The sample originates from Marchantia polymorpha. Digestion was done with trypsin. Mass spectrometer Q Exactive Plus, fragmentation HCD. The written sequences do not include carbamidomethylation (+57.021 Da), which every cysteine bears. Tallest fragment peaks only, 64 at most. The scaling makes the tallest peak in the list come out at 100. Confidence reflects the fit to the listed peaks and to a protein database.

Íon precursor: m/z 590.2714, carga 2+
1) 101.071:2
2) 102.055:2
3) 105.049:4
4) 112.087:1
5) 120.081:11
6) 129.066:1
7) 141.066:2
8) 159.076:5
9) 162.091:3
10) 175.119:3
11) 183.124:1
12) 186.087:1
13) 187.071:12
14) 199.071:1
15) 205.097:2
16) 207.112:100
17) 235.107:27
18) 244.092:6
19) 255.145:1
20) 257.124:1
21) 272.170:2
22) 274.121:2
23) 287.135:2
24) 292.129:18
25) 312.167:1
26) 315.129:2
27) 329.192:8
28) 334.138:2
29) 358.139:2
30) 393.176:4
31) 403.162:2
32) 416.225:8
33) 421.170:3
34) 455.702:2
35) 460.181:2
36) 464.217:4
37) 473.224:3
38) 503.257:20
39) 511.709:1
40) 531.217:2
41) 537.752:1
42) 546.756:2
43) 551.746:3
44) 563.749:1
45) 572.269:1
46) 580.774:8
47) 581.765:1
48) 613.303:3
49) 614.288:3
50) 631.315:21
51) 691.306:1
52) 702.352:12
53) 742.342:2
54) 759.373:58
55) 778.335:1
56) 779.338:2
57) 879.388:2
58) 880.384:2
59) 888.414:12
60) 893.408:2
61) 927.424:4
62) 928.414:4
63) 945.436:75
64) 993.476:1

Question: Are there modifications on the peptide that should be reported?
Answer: Negative.

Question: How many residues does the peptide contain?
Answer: Residue count: 12.

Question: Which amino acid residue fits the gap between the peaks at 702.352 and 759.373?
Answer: Gap: 57.021 | Match: glycine (G) | Residue mass: 57.021

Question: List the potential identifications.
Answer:
#1 SFGEGAQSSGPR | 99%

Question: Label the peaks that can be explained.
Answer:
101.071 → imm. Q
102.055 → imm. E
112.087 → imm. R-NH3
120.081 → imm. F
129.066 → internal-GA
159.076 → internal-GE-CO
175.119 → y1
187.071 → internal-GE
205.097 → internal-FG
207.112 → a2
235.107 → b2
244.092 → internal-GEG
255.145 → y2-NH3
257.124 → internal-GAQ
272.170 → y2
274.121 → b3-H2O
287.135 → internal-AQS
292.129 → b3
312.167 → y3-NH3
315.129 → internal-GEGA
329.192 → y3
334.138 → internal-FGE
393.176 → a4
403.162 → b4-H2O
416.225 → y4
421.170 → b4
460.181 → b5-H2O
464.217 → y10-H2O 2+
473.224 → y10 2+
503.257 → y5
531.217 → b6-H2O
537.752 → y11-H2O 2+
546.756 → y11 2+
581.765 → precursor-NH3 2+
613.303 → y6-H2O
614.288 → y6-NH3
631.315 → y6
702.352 → y7
742.342 → y8-NH3
759.373 → y8
888.414 → y9
927.424 → y10-H2O
928.414 → y10-NH3
945.436 → y10